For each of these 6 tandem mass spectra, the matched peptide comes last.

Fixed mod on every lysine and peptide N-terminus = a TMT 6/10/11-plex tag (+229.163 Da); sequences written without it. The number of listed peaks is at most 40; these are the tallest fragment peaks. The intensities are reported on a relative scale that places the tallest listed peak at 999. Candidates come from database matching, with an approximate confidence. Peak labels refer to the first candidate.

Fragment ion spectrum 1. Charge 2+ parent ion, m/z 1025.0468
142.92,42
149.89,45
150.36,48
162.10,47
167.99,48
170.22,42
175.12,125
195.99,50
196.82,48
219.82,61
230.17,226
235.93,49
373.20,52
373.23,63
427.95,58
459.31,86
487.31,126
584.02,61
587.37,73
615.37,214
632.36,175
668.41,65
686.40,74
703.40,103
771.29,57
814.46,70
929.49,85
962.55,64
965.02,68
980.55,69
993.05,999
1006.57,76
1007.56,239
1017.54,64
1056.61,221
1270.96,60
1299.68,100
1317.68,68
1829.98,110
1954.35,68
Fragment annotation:
y1+ +R	175.12
b3+ +GSL	487.31
b4+ +Q	615.37
b5+ +A	686.40
b6+ +Q	814.46
b7+ +D	929.49
b11+	1317.68
y6-CH4SO+	668.41
y10-CH4SO+	1056.61
b11-H2O+	1299.68
a3+	459.31
a4+	587.37
precursor-CH4SO++	993.05
whole tag	230.17
Top candidate: GSLQAQDTSSLPTVIM(+15.99)R [0.90]
Calculated monoisotopic mass: 2048.0775 Da
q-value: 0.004
Order not fixed by the main ion series: G1-L3, T8-L11, P12-M16

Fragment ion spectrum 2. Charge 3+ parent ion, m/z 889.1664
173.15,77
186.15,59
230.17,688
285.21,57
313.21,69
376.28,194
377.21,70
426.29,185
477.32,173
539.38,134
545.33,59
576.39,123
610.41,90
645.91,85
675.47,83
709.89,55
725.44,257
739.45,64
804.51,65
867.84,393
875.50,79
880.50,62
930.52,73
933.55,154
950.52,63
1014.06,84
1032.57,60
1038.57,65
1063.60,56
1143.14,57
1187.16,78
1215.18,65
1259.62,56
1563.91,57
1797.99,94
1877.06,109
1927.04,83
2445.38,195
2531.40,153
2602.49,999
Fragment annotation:
y1+ +K	376.28
y2+ +T	477.32
y3+ +V	576.39
y4+ +V	675.47
y5+ +E	804.51
y6+ +E	933.55
y7++ +K	645.91
y9+ +SW	1563.91
y12+ +QGQ	1877.06
b1+ +M(+15.99)	377.21
y12-NH3++	930.52
b2-CH4SO+	426.29
b3-CH4SO+	539.38
b4-CH4SO+	610.41
b5-CH4SO+	725.44
b12-CH4SO+	1797.99
b13-CH4SO+	1927.04
precursor-CH4SO+++	867.84
whole tag	230.17
Top candidate: M(+15.99)LLADQGQSWKEEVVTK [0.99]
Calculated monoisotopic mass: 2664.4765 Da
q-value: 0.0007
Order not fixed by the main ion series: L2-D5, Q6-Q8, S9-W10

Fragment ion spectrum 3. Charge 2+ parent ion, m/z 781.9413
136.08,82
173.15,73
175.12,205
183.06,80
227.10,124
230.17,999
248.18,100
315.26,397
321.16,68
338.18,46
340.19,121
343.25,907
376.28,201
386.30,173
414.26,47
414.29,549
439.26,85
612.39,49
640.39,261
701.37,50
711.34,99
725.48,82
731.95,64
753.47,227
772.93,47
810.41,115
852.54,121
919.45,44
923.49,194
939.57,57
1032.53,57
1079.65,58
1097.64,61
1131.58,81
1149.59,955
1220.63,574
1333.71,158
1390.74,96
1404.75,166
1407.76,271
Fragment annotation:
y1+ +R	175.12
y2+ +Y	338.18
y6+	711.34
y7+ +V	810.41
y8+ +I	923.49
y10+ +PE	1149.59
y11+ +A	1220.63
b1+ +L	343.25
b2+ +A	414.29
b4+ +PE	640.39
b5+ +I	753.47
b6+ +V	852.54
b7+ +S	939.57
b9+ +AS	1097.64
y2-NH3+	321.16
y10-H2O+	1131.58
a1+	315.26
a2+	386.30
a5+	725.48
precursor-H2O++	772.93
internal-PE	227.10
internal-PEI	340.19
internal-PEIV	439.26
Imm-Y	136.08
whole tag	230.17
Top candidate: LAPEIVSASQYR [0.99]
Calculated monoisotopic mass: 1561.8667 Da
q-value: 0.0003
Order not fixed by the main ion series: P3-E4, A8-S9

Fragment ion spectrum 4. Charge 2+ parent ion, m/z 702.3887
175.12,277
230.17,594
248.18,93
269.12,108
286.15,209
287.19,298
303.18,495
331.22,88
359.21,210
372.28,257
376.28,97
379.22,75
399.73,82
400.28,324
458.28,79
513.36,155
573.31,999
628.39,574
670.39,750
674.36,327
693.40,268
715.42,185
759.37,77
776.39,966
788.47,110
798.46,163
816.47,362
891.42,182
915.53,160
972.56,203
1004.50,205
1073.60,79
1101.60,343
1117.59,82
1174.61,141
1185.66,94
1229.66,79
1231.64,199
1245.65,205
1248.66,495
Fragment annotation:
y1+ +R	175.12
y2+ +Q	303.18
y7+	776.39
y8+ +D	891.42
y9+ +I	1004.50
y10+ +I	1117.59
b1+ +G	287.19
b2+ +I	400.28
b3+ +I	513.36
b4+ +D	628.39
b5+ +S	715.42
b6+ +T	816.47
b7+ +V	915.53
b8+ +G	972.56
b9+ +E	1101.60
b10+ +Q	1229.66
y2-NH3+	286.15
y7-NH3+	759.37
b6-H2O+	798.46
a2+	372.28
a6+	788.47
a9+	1073.60
whole tag	230.17
Top candidate: GIIDSTVGEQR [0.99]
Calculated monoisotopic mass: 1402.7619 Da
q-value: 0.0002
Order not fixed by the main ion series: none

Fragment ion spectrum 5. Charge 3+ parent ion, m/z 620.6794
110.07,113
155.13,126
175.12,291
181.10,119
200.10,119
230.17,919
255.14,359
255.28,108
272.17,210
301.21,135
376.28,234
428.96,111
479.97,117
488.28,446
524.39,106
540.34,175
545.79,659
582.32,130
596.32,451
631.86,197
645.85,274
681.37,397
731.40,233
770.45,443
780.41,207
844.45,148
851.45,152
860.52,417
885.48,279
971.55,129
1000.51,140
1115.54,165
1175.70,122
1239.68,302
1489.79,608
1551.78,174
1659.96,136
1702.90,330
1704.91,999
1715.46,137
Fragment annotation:
y1+ +R	175.12
y2+ +P	272.17
y7+	770.45
y8+ +D	885.48
y9+ +D	1000.51
y10+ +D	1115.54
y12++ +SK	780.41
b1+ +A	301.21
b4+ +SKD	860.52
b5++ +D	488.28
b6++ +D	545.79
b7++ +T	596.32
b8++ +V	645.85
b9++ +A	681.37
b10+ +Q	1489.79
y2-NH3+	255.14
internal-AQ	200.10
whole tag	230.17
Top candidate: ASKDDDTVAQVPR [0.99]
Calculated monoisotopic mass: 1859.0154 Da
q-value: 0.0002
Order not fixed by the main ion series: S2-K3

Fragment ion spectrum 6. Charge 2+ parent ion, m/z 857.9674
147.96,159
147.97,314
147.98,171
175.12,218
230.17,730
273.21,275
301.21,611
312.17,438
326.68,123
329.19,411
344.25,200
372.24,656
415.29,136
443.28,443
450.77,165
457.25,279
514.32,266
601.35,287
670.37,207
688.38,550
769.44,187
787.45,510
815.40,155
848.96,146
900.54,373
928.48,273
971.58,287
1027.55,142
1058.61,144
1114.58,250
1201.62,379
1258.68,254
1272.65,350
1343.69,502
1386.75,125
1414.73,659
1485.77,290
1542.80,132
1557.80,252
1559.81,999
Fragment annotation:
y1+ +R	175.12
y3+ +PG	329.19
y4+ +Q	457.25
y8+	815.40
y9+ +L	928.48
y10+ +V	1027.55
y11+ +S	1114.58
y12+ +S	1201.62
y13+ +A	1272.65
y14+ +A	1343.69
y15+ +A	1414.73
b1+ +A	301.21
b2+ +A	372.24
b3+ +A	443.28
b4+ +A	514.32
b5+ +S	601.35
b6+ +S	688.38
b7+ +V	787.45
b8+ +L	900.54
b9+ +A	971.58
b10+ +S	1058.61
b12+ +AE	1258.68
b13+ +Q	1386.75
y3-NH3+	312.17
b6-H2O+	670.37
b7-H2O+	769.44
a1+	273.21
a2+	344.25
a3+	415.29
precursor-H2O++	848.96
whole tag	230.17
Top candidate: AAAASSVLASAEQPGR [0.99]
Calculated monoisotopic mass: 1713.9213 Da
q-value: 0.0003
Order not fixed by the main ion series: A11-E12, P14-G15

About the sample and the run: In terms of species, the sample is from Canis lupus familiaris. The protease here was trypsin. Acquired on Orbitrap Fusion Lumos.